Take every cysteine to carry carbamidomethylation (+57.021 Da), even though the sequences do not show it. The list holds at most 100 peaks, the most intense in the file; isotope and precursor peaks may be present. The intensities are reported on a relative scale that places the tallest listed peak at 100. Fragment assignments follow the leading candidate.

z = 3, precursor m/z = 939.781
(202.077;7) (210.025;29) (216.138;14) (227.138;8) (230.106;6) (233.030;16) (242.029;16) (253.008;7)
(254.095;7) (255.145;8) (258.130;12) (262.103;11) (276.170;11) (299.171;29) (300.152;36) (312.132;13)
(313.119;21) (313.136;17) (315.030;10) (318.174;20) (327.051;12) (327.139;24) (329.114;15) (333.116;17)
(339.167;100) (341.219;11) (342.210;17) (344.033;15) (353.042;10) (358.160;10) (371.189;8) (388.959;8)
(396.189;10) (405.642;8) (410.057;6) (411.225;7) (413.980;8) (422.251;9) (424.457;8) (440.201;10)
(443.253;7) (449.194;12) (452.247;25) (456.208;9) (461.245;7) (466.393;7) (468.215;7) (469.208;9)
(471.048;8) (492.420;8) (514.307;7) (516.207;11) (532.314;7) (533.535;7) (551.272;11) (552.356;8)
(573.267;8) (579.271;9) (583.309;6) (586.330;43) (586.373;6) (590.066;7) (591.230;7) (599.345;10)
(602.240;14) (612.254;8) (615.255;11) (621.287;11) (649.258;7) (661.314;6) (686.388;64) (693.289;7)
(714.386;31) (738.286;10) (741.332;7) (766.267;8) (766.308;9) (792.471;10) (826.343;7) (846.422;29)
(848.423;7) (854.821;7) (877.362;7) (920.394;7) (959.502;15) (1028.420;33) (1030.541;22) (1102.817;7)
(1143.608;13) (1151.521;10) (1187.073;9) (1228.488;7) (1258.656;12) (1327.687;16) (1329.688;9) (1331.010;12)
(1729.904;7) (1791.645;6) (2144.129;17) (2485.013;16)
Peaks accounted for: 276.170 y2, 686.388 y6, 846.422 y7, 959.502 y8, 1030.541 y9, 1143.608 y10, 1258.656 y11, 1329.688 y12, 826.343 b8, 1028.420 b10, 1228.488 b12, 738.286 b7-NH3
Candidates, best first:
  NSVYM[+15.9949]GSAAMAEFLADIALCPLEATR | 0.90
Modifications: oxidation on M5
Theoretical neutral mass: 2816.3183 Da
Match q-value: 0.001
Source protein: Mitochondrial phosphate carrier protein (MIR1, P23641)
Observed mass: 2816.321 Da

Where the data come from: The sample is from Saccharomyces cerevisiae. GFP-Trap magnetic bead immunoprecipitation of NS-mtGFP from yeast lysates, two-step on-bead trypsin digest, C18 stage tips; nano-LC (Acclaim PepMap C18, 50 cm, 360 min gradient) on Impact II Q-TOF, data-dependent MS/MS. Experimental condition: material: cells; treatment: GFP-Trap pull-down of NS-mtGFP; medium: SLac-Ura with 0.5% galactose; time: 20 h growth; extract: on-bead tryptic digest. Peptides were produced with trypsin as the protease. Analysis was carried out on impact II. Processing: isotope clusters collapsed and converted to charge 1; other peaks left as measured.